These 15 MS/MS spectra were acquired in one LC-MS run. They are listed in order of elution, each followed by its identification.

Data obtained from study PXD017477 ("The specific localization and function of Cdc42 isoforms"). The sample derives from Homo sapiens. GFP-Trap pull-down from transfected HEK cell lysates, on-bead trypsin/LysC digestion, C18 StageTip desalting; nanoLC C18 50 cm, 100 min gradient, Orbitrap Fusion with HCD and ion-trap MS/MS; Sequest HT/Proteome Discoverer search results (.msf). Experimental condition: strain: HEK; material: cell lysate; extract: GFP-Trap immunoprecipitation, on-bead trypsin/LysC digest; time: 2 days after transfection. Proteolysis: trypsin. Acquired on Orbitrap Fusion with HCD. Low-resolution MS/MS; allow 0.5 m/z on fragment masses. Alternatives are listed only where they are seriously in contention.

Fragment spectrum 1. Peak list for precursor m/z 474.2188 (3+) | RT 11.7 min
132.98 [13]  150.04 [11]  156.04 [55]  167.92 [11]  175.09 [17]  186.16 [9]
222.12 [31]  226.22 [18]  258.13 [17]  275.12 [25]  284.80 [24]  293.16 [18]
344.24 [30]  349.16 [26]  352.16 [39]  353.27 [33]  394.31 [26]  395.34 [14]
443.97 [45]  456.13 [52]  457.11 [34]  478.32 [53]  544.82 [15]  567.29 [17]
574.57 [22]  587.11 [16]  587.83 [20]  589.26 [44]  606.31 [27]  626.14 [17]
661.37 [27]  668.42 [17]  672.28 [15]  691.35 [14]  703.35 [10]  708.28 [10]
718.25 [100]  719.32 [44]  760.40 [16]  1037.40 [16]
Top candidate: SSREGSGGPQESSR
Certainty: 0.90
Other candidates: nothing close
Modifications: none
Elemental formula: C53H89N21O25
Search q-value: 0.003
Taxon: Homo sapiens
Identified fragments: 349.16 (y3), 478.32 (y4), 606.31 (y5), 703.35 (y6), 352.16 (y6++), 760.40 (y7), 661.37 (b7), 718.25 (b8), 589.26 (y5-NH3), 175.09 (y1 or b2), 719.32 (b8 iso1)

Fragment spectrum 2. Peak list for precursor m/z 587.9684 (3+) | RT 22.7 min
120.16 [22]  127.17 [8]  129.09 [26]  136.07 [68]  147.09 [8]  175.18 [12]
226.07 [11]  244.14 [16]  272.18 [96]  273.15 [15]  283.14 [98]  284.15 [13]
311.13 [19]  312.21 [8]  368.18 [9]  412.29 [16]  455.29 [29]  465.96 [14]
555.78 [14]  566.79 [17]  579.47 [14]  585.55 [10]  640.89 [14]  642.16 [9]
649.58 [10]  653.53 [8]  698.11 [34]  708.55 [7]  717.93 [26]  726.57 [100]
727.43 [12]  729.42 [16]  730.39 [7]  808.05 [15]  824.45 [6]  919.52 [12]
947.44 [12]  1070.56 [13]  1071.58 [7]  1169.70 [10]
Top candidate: FYGPQVNNISHTKEK
Certainty: 0.99
Other candidates: nothing close
Modifications: none
Elemental formula: C79H120N22O24
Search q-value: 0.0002
Taxon: Homo sapiens
Identified fragments: 147.09 (y1), 642.16 (y5), 729.42 (y6), 1070.56 (y9), 1169.70 (y10), 585.55 (y10++), 649.58 (y11++), 698.11 (y12++), 465.96 (y12+++), 726.57 (y13++), 808.05 (y14++), 311.13 (b2), 368.18 (b3), 129.09 (y1-H2O), 824.45 (y7-H2O), 283.14 (a2), 120.16 (F immonium), 136.07 (Y immonium), 730.39 (y6 iso1), 1071.58 (y9 iso1)

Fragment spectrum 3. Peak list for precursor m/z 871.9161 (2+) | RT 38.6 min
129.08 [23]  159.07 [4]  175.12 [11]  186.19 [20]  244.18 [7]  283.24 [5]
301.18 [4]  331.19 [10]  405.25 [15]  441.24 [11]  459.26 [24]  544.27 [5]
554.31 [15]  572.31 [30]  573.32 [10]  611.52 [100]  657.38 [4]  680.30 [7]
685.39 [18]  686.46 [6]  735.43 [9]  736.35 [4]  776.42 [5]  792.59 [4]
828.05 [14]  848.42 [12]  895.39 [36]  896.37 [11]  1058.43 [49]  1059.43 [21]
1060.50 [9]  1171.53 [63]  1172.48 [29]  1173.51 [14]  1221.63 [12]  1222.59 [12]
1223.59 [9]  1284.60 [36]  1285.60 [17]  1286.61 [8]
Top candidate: TGDGKILYSQCGDVMR
Certainty: 0.90
Other candidates: nothing close
Taxon: Homo sapiens
Identified fragments: 175.12 (y1), 405.25 (y3), 680.30 (y6), 895.39 (y8), 1058.43 (y9), 1171.53 (y10), 1284.60 (y11), 735.43 (y13++), 159.07 (b2), 331.19 (b4), 459.26 (b5), 572.31 (b6), 685.39 (b7), 848.42 (b8), 1223.59 (b12), 441.24 (b5-H2O), 554.31 (b6-H2O), 544.27 (a6), 657.38 (a7), 573.32 (b6 iso1), 686.46 (b7 iso1), 896.37 (y8 iso1), 1059.43 (y9 iso1), 1172.48 (y10 iso1), 1285.60 (y11 iso1)

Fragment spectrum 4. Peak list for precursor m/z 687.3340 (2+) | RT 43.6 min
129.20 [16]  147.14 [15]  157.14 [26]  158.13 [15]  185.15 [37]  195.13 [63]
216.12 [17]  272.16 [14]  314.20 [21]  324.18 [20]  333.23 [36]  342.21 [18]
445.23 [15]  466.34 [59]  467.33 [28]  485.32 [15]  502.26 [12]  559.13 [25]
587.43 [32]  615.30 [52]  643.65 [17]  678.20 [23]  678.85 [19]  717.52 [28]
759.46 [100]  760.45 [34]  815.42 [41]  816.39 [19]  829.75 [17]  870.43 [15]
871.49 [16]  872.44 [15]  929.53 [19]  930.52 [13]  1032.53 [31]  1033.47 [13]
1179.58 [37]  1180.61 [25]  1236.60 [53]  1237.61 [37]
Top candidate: HGFCGIPITDTGR
Certainty: 0.90
Other candidates: nothing close
Taxon: Homo sapiens
Identified fragments: 333.23 (y3), 759.46 (y7), 929.53 (y9), 1032.53 (y10), 1179.58 (y11), 1236.60 (y12), 195.13 (b2), 342.21 (b3), 445.23 (b4), 502.26 (b5), 615.30 (b6), 157.14 (y1-H2O), 324.18 (b3-H2O), 314.20 (a3), 678.20 (precursor-H2O++), 760.45 (y7 iso1), 930.52 (y9 iso1), 1033.47 (y10 iso1), 1180.61 (y11 iso1), 1237.61 (y12 iso1)

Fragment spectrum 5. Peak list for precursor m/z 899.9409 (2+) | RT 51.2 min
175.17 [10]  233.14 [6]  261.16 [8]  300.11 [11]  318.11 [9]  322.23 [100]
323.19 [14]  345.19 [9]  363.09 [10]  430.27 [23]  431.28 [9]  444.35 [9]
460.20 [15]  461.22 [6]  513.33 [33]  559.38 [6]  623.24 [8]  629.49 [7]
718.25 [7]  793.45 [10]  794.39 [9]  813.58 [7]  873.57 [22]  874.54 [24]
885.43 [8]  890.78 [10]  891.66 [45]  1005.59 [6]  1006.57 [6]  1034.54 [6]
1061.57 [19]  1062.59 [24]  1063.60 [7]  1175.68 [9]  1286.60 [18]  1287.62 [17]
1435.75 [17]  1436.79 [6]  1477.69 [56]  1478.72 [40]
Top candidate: RLQDSFASETNLDFR
Certainty: 0.90
Other candidates: nothing close
Modifications: none
Elemental formula: C77H119N23O27
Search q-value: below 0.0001
Taxon: Homo sapiens
Identified fragments: 175.17 (y1), 322.23 (y2), 1286.60 (y11), 513.33 (b4), 1477.69 (b13), 444.35 (b8-H2O++), 559.38 (b10-H2O++), 890.78 (precursor-H2O++), 1287.62 (y11 iso1), 1478.72 (b13 iso1)

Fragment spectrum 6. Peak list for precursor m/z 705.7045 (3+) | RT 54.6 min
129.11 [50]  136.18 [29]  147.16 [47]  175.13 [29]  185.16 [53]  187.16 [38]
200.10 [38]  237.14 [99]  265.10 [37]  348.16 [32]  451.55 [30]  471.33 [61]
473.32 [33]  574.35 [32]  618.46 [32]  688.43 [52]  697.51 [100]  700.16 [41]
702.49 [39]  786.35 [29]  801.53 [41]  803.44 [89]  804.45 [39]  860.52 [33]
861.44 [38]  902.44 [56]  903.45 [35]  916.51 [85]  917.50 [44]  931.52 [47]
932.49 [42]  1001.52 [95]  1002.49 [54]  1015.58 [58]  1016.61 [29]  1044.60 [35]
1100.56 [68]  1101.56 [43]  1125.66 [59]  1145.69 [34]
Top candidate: RLTQNADCVVVLDNTALNR
Certainty: 0.90
Other candidates: nothing close
Identified fragments: 175.13 (y1), 473.32 (y4), 237.14 (y4++), 574.35 (y5), 688.43 (y6), 803.44 (y7), 916.51 (y8), 1015.58 (y9), 902.44 (b8), 1001.52 (b9), 1100.56 (b10), 786.35 (y7-NH3), 129.11 (a1), 804.45 (y7 iso1), 903.45 (b8 iso1), 917.50 (y8 iso1), 1002.49 (b9 iso1), 1016.61 (y9 iso1), 1101.56 (b10 iso1)

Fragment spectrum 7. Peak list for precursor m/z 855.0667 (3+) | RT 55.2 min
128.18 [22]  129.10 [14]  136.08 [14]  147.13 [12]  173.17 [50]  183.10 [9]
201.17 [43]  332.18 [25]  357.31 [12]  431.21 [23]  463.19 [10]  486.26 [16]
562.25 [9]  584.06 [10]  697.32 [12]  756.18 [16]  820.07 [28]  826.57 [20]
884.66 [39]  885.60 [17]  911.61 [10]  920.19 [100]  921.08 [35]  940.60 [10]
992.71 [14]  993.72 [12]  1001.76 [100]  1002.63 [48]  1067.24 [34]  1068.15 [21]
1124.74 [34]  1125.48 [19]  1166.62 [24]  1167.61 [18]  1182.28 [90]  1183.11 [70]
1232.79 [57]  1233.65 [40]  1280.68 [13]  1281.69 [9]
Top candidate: VTDDMYAEQTENPENPLRCPIK
Certainty: 0.90
Other candidates: nothing close
Taxon: Homo sapiens
Identified fragments: 147.13 (y1), 357.31 (y3), 826.57 (y7), 940.60 (y8), 1166.62 (y10), 1280.68 (y11), 756.18 (y13++), 820.07 (y14++), 884.66 (y15++), 920.19 (y16++), 1001.76 (y17++), 1067.24 (y18++), 1124.74 (y19++), 1182.28 (y20++), 1232.79 (y21++), 201.17 (b2), 431.21 (b4), 562.25 (b5), 463.19 (b8++), 992.71 (y17-H2O++), 183.10 (b2-H2O), 173.17 (a2), 584.06 (y10++ or y15-H2O+++), 136.08 (Y immonium), 1167.61 (y10 iso1), 1281.69 (y11 iso1)

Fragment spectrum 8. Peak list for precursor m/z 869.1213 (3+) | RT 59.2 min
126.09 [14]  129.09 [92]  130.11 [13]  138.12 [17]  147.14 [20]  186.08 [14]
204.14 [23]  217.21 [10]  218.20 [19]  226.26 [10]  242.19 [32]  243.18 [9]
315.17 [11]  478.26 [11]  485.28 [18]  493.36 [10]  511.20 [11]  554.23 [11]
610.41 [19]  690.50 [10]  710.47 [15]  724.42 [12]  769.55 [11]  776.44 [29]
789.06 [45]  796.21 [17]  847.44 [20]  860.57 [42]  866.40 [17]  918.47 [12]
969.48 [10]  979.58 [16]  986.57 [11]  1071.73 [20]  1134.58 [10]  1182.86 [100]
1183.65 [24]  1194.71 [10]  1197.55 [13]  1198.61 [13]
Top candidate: LKPGDQLVSVNKESMIGVSFEEAK
Certainty: 0.90
Other candidates: nothing close
Modifications: none
Elemental formula: C114H189N29O38S
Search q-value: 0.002
Taxon: Homo sapiens
Identified fragments: 147.14 (y1), 218.20 (y2), 710.47 (y6), 866.40 (y8), 979.58 (y9), 1197.55 (y11), 1182.86 (y22++), 789.06 (y22+++), 242.19 (b2), 511.20 (b5), 1194.71 (b22++), 129.09 (y1-H2O), 918.47 (y17-H2O++), 724.42 (a7), 493.36 (b5-H2O or b14-H2O+++)

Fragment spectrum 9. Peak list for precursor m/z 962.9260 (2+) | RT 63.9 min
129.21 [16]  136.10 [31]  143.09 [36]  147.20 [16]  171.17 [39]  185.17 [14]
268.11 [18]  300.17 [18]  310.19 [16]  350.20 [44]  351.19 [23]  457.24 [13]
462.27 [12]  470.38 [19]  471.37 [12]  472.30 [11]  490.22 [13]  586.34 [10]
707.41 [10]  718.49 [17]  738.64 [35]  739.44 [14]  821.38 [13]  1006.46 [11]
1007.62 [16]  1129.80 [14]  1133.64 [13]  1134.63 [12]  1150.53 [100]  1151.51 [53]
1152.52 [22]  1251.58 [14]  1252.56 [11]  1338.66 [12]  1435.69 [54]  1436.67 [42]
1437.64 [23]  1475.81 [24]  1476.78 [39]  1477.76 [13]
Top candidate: GLECSPSTPTMNSYFYK
Certainty: 0.90
Other candidates: nothing close
Taxon: Homo sapiens
Identified fragments: 147.20 (y1), 310.19 (y2), 457.24 (y3), 707.41 (y5), 821.38 (y6), 1150.53 (y9), 1251.58 (y10), 1338.66 (y11), 1435.69 (y12), 718.49 (y12++), 171.17 (b2), 300.17 (b3), 490.22 (b5), 129.21 (y1-H2O), 143.09 (a2), 462.27 (a5), 136.10 (Y immonium), 1151.51 (y9 iso1), 1252.56 (y10 iso1), 1436.67 (y12 iso1)

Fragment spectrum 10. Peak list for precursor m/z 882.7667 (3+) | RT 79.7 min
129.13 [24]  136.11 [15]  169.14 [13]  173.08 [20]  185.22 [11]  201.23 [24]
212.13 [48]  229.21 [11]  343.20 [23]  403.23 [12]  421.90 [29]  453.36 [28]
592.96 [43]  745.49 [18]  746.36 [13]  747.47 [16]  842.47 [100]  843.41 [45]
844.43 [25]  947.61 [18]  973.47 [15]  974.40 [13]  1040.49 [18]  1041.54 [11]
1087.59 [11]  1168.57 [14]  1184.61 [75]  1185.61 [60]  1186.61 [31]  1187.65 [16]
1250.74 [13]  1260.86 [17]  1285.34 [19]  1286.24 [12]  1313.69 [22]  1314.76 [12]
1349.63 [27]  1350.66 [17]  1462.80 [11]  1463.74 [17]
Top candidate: SKDLCSITVSGEEIPNMPPEMQLK
Certainty: 0.90
Other candidates: nothing close
Taxon: Homo sapiens
Identified fragments: 745.49 (y6), 842.47 (y7), 421.90 (y7++), 973.47 (y8), 1087.59 (y9), 1184.61 (y10), 592.96 (y10++), 747.47 (b7), 947.61 (b9), 1349.63 (b13), 1462.80 (b14), 1250.74 (b23++), 129.13 (y1-H2O), 843.41 (y7 iso1), 1185.61 (y10 iso1), 1350.66 (b13 iso1)

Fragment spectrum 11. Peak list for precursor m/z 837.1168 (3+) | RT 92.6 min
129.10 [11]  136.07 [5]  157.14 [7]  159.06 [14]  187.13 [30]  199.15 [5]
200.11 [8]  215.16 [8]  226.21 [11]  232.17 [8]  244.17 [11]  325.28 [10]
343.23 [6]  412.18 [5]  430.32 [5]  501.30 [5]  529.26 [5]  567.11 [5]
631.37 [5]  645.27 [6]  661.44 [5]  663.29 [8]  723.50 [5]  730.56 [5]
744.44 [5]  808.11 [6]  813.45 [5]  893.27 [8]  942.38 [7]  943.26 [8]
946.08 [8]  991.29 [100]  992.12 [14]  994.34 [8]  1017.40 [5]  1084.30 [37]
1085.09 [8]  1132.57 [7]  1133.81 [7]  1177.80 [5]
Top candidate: GVSVWPVGLVGGLRFEGPQVQDGR
Certainty: 0.90
Other candidates: nothing close
Modifications: none
Elemental formula: C113H177N33O32
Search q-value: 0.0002
Taxon: Homo sapiens
Identified fragments: 232.17 (y2), 1132.57 (y10), 808.11 (y15++), 893.27 (y17++), 991.29 (y19++), 1084.30 (y20++), 244.17 (b3), 343.23 (b4), 529.26 (b5), 215.16 (y2-NH3), 226.21 (b3-H2O), 325.28 (b4-H2O), 129.10 (a2), 501.30 (a5), 159.06 (W immonium)

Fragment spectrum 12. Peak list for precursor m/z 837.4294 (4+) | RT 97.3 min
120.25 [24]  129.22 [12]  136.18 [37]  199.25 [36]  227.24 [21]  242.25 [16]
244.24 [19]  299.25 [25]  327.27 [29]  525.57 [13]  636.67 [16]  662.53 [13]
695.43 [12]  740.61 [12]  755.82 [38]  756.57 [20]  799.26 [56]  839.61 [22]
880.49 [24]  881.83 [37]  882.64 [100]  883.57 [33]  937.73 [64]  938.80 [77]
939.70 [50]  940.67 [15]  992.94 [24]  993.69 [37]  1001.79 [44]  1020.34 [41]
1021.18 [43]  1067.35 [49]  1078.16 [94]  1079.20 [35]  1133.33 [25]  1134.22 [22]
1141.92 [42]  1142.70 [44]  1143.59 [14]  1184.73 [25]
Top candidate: YYIQNGIQSFMQNYSSIDVLLHQSRLTK
Certainty: 0.90
Other candidates: nothing close
Modifications: none
Elemental formula: C150H232N40O45S
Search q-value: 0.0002
Taxon: Homo sapiens
Identified fragments: 799.26 (y14++), 880.49 (y15++), 937.73 (y16++), 1001.79 (y17++), 327.27 (b2), 129.22 (y1-H2O), 299.25 (a2), 992.94 (y17-H2O++ or y17-NH3++), 1067.35 (y18++ or b9), 120.25 (F immonium), 136.18 (Y immonium)

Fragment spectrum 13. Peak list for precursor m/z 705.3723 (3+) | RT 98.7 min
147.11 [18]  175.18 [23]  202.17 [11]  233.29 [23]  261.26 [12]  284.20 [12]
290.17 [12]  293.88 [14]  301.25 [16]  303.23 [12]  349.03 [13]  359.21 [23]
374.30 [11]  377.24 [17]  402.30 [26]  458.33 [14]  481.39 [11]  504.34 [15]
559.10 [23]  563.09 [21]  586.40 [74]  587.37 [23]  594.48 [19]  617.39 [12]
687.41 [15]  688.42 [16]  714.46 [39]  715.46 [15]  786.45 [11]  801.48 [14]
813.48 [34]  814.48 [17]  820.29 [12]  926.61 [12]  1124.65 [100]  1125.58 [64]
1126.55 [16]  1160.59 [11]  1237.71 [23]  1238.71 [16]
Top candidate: ACDSVTSNVLPLLLEQFHK
Certainty: 0.90
Other candidates: nothing close
Taxon: Homo sapiens
Identified fragments: 147.11 (y1), 284.20 (y2), 688.42 (y5), 801.48 (y6), 1124.65 (y9), 563.09 (y9++), 1237.71 (y10), 820.29 (y14++), 175.18 (b2), 290.17 (b3), 377.24 (b4), 359.21 (b4-H2O), 349.03 (a4), 559.10 (y4 or b6-H2O), 1125.58 (y9 iso1), 1238.71 (y10 iso1)

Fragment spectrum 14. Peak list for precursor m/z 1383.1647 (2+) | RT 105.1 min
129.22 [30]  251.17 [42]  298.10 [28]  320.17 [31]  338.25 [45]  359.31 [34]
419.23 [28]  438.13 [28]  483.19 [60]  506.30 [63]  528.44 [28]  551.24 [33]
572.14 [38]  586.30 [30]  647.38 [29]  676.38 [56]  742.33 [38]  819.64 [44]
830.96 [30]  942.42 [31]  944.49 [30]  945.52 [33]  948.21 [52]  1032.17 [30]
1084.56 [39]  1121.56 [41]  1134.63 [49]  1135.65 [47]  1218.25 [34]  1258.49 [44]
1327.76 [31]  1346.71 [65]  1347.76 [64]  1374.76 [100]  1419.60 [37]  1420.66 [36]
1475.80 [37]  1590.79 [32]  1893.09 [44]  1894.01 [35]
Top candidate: SYSYVCGISSKDEPDWESLIFLAR
Certainty: 0.90
Other candidates: nothing close
Taxon: Homo sapiens
Identified fragments: 359.31 (y3), 506.30 (y4), 819.64 (y7), 1134.63 (y9), 1346.71 (y11), 1475.80 (y12), 1590.79 (y13), 1893.09 (y16), 1032.17 (y18++), 1258.49 (y22++), 251.17 (b2), 338.25 (b3), 1419.60 (b13), 320.17 (b3-H2O), 483.19 (b4-H2O), 742.33 (b7-H2O), 942.42 (b9-H2O), 1347.76 (y11 iso1), 1420.66 (b13 iso1), 1894.01 (y16 iso1)

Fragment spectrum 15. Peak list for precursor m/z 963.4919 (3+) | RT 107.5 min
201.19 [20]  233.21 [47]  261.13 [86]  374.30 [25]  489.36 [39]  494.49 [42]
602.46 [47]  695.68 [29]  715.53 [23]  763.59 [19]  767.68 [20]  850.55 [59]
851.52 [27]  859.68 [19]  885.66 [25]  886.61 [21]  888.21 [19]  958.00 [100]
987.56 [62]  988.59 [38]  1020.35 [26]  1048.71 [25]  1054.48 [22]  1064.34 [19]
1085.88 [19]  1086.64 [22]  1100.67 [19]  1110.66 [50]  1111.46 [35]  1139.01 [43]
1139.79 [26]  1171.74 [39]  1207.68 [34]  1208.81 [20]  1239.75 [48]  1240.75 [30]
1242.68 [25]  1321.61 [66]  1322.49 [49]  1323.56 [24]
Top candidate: EVFQTASERVEAEGLAALHSLTACLSR
Certainty: 0.90
Other candidates: nothing close
Taxon: Homo sapiens
Identified fragments: 850.55 (y8), 987.56 (y9), 494.49 (y9++), 1100.67 (y10), 1171.74 (y11), 1242.68 (y12), 1048.71 (b9), 767.68 (b14++), 859.68 (b16++), 1020.35 (b19++), 201.19 (a2), 763.59 (y7 or b7), 1054.48 (b20-H2O++ or y20-H2O++), 851.52 (y8 iso1), 988.59 (y9 iso1)